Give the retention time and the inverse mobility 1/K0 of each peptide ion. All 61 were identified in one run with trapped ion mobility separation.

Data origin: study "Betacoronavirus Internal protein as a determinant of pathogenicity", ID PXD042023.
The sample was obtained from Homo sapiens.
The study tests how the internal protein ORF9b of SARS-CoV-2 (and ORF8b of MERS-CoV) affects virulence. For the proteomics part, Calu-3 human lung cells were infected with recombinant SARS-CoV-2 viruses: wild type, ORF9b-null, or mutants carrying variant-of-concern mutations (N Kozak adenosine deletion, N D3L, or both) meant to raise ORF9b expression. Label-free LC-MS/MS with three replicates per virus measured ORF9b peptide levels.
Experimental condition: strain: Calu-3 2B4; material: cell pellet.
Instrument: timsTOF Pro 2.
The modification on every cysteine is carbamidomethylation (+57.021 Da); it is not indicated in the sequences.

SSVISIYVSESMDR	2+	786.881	41.4	1.061
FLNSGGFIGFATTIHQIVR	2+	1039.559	49.6	1.339
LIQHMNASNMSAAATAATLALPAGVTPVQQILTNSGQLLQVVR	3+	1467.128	56.0	1.299
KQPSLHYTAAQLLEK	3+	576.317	27.5	0.818
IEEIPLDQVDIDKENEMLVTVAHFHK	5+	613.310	46.0	0.871
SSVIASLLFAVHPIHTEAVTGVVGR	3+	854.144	49.5	1.029
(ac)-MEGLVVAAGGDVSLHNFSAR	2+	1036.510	49.5	1.296
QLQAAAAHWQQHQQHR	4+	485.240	11.8	0.762
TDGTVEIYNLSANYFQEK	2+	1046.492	45.2	1.177
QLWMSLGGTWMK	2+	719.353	48.1	0.992
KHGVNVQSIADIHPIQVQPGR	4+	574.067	31.0	0.882
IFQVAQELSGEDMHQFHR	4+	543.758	37.1	0.809
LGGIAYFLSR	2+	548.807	43.6	0.870
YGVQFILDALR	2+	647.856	51.5	0.943
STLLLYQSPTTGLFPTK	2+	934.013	47.2	1.137
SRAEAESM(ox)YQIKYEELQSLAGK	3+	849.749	34.7	0.957
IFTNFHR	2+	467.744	18.9	0.820
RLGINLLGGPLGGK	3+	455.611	39.9	0.732
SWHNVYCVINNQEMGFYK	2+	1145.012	41.0	1.226
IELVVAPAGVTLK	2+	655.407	43.7	1.001
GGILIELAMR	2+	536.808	44.6	0.844
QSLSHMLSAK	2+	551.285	19.2	0.870
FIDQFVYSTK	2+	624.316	37.4	0.927
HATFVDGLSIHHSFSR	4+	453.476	27.6	0.788
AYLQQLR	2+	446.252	22.3	0.805
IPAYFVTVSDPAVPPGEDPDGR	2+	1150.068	44.5	1.244
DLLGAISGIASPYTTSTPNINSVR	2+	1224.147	52.0	1.302
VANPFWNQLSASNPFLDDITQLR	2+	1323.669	56.2	1.332
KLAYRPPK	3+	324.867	8.2	0.688
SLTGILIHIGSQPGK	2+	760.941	39.6	1.066
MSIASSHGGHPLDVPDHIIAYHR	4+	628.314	30.8	0.880
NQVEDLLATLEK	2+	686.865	48.1	0.974
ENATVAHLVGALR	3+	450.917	34.3	0.756
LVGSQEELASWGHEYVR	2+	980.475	36.8	1.171
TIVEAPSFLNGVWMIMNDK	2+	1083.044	56.4	1.221
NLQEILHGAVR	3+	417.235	33.0	0.760
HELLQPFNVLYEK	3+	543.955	42.2	0.859
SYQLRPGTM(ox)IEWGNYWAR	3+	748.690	41.3	0.918
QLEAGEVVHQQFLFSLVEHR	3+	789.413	44.2	1.037
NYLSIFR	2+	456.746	39.0	0.808
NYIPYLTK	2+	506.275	34.1	0.842
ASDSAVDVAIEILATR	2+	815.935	52.3	1.053
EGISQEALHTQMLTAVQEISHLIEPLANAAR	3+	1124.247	56.9	1.273
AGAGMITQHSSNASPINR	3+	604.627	19.8	0.815
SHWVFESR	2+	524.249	21.7	0.849
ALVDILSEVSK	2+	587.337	46.1	0.914
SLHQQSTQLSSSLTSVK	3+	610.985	24.5	0.891
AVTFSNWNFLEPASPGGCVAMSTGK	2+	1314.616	49.8	1.304
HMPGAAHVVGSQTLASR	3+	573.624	19.1	0.870
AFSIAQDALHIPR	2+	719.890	39.1	1.066
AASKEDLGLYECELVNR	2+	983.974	47.9	1.129
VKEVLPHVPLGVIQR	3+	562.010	36.1	0.821
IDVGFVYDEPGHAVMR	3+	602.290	38.9	0.872
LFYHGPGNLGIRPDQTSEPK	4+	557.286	30.9	0.875
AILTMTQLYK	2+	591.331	39.1	0.918
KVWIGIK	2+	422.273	22.3	0.771
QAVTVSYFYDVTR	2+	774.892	41.2	1.035
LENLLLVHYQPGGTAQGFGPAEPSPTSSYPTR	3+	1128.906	43.8	1.089
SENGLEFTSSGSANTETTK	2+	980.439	24.9	1.126
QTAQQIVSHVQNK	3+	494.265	17.4	0.798
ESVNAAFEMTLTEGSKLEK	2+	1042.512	41.1	1.310